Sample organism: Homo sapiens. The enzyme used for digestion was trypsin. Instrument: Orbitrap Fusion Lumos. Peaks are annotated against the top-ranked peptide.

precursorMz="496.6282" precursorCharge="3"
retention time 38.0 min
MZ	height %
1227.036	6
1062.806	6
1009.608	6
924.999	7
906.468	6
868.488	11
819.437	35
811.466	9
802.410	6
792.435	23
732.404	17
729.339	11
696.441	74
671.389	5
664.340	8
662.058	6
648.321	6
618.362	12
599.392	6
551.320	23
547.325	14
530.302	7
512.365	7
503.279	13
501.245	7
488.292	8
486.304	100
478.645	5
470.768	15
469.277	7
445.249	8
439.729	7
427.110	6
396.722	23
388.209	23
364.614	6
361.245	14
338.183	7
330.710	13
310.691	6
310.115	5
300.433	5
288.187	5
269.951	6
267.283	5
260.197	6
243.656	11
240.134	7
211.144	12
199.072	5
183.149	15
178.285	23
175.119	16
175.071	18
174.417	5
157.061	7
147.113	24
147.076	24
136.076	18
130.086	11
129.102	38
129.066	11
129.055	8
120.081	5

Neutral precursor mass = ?
Mass (neutral) 1486.863 Da, computed as (m/z − 1.00728) × 3.

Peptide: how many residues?
Length: 13 residues.

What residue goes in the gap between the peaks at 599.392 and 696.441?
Spacing 97.049 -> proline (P), residue mass 97.053.

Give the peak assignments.
- 175.119: y1
- 486.304: y4
- 243.656: y4++
- 599.392: y5
- 696.441: y6
- 811.466: y7
- 868.488: y8
- 503.279: y9++
- 792.435: b7
- 396.722: b7++
- 445.249: b8++
- 469.277: y4-NH3
- 671.389: y12-H2O++
- 240.134: b2-NH3
- 120.081: b2-H2O++
- 388.209: b7-NH3++
- 310.115: internal-HGD

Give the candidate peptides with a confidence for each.
1. KQILHGDPLPLTR (0.99)

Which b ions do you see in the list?
b7 and b8.

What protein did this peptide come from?
WD repeat and HMG-box DNA-binding protein 1 (WDHD1, O75717), residues 611 to 623.